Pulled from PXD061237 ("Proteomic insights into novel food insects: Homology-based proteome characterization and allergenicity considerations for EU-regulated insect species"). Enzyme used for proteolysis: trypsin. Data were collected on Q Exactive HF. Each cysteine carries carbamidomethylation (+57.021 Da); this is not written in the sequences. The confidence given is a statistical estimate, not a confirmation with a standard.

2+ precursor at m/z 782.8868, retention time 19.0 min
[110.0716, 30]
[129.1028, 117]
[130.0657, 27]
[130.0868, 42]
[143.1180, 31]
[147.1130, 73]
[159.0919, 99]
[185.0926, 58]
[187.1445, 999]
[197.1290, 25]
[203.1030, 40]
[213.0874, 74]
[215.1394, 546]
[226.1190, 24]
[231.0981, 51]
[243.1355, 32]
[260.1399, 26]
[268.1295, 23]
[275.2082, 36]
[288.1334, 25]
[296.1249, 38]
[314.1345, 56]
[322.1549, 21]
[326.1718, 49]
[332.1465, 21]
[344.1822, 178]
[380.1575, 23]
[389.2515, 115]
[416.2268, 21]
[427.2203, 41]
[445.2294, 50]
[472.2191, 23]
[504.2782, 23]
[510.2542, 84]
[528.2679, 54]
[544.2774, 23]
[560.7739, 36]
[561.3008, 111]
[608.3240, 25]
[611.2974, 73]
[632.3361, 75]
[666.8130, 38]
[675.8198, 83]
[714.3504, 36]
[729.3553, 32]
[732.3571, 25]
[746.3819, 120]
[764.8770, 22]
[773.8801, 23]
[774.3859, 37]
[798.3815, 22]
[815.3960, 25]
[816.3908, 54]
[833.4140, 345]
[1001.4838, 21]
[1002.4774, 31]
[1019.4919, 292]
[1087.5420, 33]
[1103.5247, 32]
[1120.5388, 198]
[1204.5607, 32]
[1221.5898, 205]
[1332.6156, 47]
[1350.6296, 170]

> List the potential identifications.
TLETTWSNAGDNKK
Estimated confidence: 0.99

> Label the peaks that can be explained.
y1-H2O+ 129.1028, y1-NH3+ 130.0868, y1+ 147.1130, immonium W 159.0919, internal TT-H2O 185.0926, a2+ 187.1445, b2-H2O+ 197.1290, internal TT 203.1030, internal ET-H2O 213.0874, b2+ 215.1394, internal ET 231.0981, internal LE 243.1355, internal TW-CO 260.1399, y2+ 275.2082, internal TW 288.1334, internal ETT-H2O 314.1345, b3-H2O+ 326.1718, internal ETT 332.1465, b3+ 344.1822, y3+ 389.2515, b4-H2O+ 427.2203, b4+ 445.2294, y4+ 504.2782, y9++ 510.2542, b5-H2O+ 528.2679, y5-NH3+ 544.2774, y10++ 560.7739, y5+ 561.3008, y11++ 611.2974, y6+ 632.3361, y12-H2O++ 666.8130, y12++ 675.8198, b6-H2O+ 714.3504, y7-NH3+ 729.3553, b6+ 732.3571, y7+ 746.3819, parent-H2O++ 773.8801, parent-H2O++ isotope 774.3859, y8-H2O+ 815.3960, y8-NH3+ 816.3908, y8+ 833.4140, y9-H2O+ 1001.4838, y9+ 1019.4919, y10+ 1120.5388, y11-NH3+ 1204.5607, y11+ 1221.5898, y12-H2O+ 1332.6156, y12+ 1350.6296

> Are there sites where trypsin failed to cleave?
It contains 1, located after K13.